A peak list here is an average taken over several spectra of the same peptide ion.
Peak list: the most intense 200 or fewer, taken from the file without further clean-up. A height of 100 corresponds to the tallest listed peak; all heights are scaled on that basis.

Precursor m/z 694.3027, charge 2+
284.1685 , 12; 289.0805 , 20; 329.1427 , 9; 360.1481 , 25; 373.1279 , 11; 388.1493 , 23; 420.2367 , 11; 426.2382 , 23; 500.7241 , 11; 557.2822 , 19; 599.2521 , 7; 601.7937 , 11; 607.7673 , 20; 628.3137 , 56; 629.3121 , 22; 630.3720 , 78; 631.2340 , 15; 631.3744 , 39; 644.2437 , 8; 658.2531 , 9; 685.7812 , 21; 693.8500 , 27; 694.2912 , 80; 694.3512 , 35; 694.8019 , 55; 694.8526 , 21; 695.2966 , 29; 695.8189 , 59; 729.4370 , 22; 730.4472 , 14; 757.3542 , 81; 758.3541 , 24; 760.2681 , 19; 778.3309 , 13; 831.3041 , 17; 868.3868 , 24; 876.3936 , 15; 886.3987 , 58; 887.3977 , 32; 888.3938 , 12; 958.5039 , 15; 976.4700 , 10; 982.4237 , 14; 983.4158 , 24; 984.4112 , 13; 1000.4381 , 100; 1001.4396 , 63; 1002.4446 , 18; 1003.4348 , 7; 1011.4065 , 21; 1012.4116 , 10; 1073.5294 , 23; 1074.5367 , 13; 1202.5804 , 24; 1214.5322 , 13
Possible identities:
1. [+42.0106]-MDVNEEAMAAHK, probability 0.99
Theoretical neutral mass: 1386.5908 Da
Matched intensity: 67%
Stretches of unproven order: H11-K12
Fragment ions: 284.1685: y(2) +HK | 426.2382: y(4) +AA | 557.2822: y(5) +M | 628.3137: y(6) +A | 757.3542: y(7) +E | 886.3987: y(8) +E | 1000.4381: y(9) +N | 500.7241: y(9)(2+) | 1214.5322: y(11) +DV | 607.7673: y(11)(2+) | 289.0805: b(2) +[+42.0106]-MD | 388.1493: b(3) +V | 631.2340: b(5) +NE | 760.2681: b(6) +E | 831.3041: b(7) +A | 868.3868: y(8)-H2O | 982.4237: y(9)-H2O | 983.4158: y(9)-NH3 | 599.2521: y(11)-NH3(2+) | 360.1481: a(3) | 685.7812: precursor-NH3(2+) | 694.2912: precursor(2+) | 329.1427: DVN internal | 373.1279: NEE internal | 629.3121: y(6)+i | 694.8019: precursor(2+)+i | 695.2966: precursor(2+)+2i | 758.3541: y(7)+i | 887.3977: y(8)+i | 888.3938: y(8)+2i | 984.4112: y(9)-NH3+i | 1001.4396: y(9)+i | 1002.4446: y(9)+2i | 1003.4348: y(9)+3i

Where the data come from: Species: Zea mays. MS2 fragmentation method: CID.